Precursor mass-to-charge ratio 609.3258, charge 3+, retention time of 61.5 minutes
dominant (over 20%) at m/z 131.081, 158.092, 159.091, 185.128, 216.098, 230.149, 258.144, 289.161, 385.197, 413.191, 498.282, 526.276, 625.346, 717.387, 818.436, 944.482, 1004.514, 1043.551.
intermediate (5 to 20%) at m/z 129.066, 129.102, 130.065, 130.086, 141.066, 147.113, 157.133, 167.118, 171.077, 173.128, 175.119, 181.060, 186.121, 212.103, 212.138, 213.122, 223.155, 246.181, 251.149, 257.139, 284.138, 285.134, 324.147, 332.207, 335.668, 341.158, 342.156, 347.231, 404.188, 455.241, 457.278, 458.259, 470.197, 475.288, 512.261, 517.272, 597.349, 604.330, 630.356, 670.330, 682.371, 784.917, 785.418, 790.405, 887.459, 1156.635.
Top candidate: (cam)-TVAGFHLVGPWEQTVK, 70%; or none of these, 30%
Interpreted peaks:
ion	m/z
y1 +K	147.113
y2 +V	246.181
y3 +T	347.231
y4 +Q	475.288
y5 +E	604.330
y6 +W	790.405
y7 +P	887.459
y8 +G	944.482
y9 +V	1043.551
y10 +L	1156.635
y14^2	784.917
b2 +(cam)-TV	258.144
b6	670.330
b6^2	335.668
y1-H2O	129.102
y1-NH3	130.086
y4-H2O	457.278
y4-NH3	458.259
a1	131.081
a2	230.149
int GPW	341.158
int GFH	342.156
int AGFH	413.191
int GFHL	455.241
W immonium	159.091
y14^2+i	785.418

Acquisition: The sample was obtained from Escherichia coli. Digestion: trypsin. Data were collected with HCD fragmentation on Q Exactive.